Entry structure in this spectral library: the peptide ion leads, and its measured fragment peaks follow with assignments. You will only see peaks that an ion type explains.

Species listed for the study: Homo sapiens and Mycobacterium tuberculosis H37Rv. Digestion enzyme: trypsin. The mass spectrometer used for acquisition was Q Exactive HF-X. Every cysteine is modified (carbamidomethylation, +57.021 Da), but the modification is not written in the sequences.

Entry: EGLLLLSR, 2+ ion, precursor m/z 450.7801
[102.055, 7] = a_1
[112.087, 7] = immonium R-NH3
[158.092, 10] = y_1-NH3
[169.061, 12] = b_2-H2O
[175.119, 69] = y_1
[187.071, 25] = b_2
[245.124, 10] = y_2-NH3
[262.150, 24] = y_2
[282.144, 5] = b_3-H2O
[284.196, 5] = internal GLL
[300.155, 13] = b_3
[314.207, 6] = internal LLS
[358.207, 5] = y_3-NH3
[375.234, 69] = y_3
[395.227, 11] = b_4-H2O
[488.318, 100] = y_4
[601.402, 62] = y_5
[714.484, 9] = y_6
[771.509, 7] = y_7
Probability correct: 99%